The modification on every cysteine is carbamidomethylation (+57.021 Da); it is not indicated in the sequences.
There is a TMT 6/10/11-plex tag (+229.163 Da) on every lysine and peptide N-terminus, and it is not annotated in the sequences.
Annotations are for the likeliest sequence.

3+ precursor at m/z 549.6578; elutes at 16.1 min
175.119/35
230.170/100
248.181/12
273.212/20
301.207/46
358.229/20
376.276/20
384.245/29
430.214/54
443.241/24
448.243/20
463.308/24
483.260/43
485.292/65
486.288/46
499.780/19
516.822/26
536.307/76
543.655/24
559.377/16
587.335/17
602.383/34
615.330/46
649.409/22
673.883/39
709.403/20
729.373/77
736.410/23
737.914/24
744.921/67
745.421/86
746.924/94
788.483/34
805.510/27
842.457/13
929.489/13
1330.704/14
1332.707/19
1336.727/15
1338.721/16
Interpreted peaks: y1+ +R = 175.119; y5+ = 805.510; y7++ +NI = 516.822; y10++ +GQE = 673.883; b1+ +A = 301.207; b2+ +G = 358.229; b3+ +Q = 486.288; b4+ +E = 615.330; b5+ +N = 729.373; b6+ +I = 842.457; b7+ +S = 929.489; y3-NH3+ = 602.383; y5-NH3+ = 788.483; a1+ = 273.212; a4+ = 587.335; parent-H2O+++ = 543.655; intact tag = 230.170
Sequence: AGQENISVSKR
Match confidence: confident
Mods: only the fixed ones; Molecular formula: C64[13C]8H125N19[15N]2O22; Theoretical neutral mass: 1645.9517 Da; Share of listed intensity explained: 43%; Cleavages seen: 8 of 10; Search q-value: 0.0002; Organism: Rattus norvegicus; Measured neutral mass: 1645.952 Da; Order taken from the database: V8-K10

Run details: The sample under study is from Rattus norvegicus. Recorded for this sample: material: whole brain. Digested with trypsin. Instrument: Orbitrap Fusion, HCD.